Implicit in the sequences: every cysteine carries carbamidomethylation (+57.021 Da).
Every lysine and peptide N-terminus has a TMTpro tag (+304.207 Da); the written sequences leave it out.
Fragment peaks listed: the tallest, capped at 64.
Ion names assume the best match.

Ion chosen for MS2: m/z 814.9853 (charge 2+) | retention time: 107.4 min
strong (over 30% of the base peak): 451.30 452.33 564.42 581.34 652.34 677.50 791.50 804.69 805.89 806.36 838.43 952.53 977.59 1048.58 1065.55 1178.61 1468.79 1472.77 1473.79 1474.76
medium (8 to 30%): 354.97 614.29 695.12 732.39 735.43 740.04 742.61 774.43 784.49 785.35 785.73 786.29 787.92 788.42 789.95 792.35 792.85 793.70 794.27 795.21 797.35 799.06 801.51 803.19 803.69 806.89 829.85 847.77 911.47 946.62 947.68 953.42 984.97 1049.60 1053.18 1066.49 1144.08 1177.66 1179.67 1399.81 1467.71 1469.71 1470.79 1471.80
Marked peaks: 451.30 y1 +K | 564.42 y2 +I | 677.50 y3 +I | 791.50 y4 +N | 977.59 y5 +W | 1048.58 y6 +A | 1177.66 y7 +E | 581.34 b2 +FE | 652.34 b3 +A | 838.43 b4 +W | 952.53 b5 +N | 1065.55 b6 +I | 1178.61 b7 +I | 806.36 p-H2O++ | 792.35 y4 iso1 | 953.42 b5 iso1 | 1049.60 y6 iso1 | 1066.49 b6 iso1 | 1179.67 b7 iso1
Ranking:
  FEAWNIIK (prob. 99%)
Theoretical neutral mass: 1627.9583 Da; Precursor mass error: -1.4 ppm; Matched intensity: 49%; Bonds covered: 7 of 7; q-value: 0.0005; From protein: Pro-interleukin-16 (IL16, Q14005); Location: 1298-1305; Species: Homo sapiens; Measured neutral mass: 1627.956 Da; Residues the ladder does not order: none

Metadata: Taxon: Homo sapiens. Recorded for this sample: strain: Ramos; material: cells; extract: streptavidin enrichment of probe-labelled proteins (protein-directed ABPP); method: TMT multiplex, MS3, Orbitrap; multiplexed conditions: DMSO or competitors FWG-1A, FWG-1B, FWG-2A, FWG-2B (50 µM, 3 h) followed by alkyne probes FWG-3A, FWG-3B, FWG-4A, FWG-4B (10 µM, 1 h); fraction: 10. Proteolysis was carried out with trypsin. Fragmentation technique: CID. MS2 resolution: low (0.5 m/z tolerance).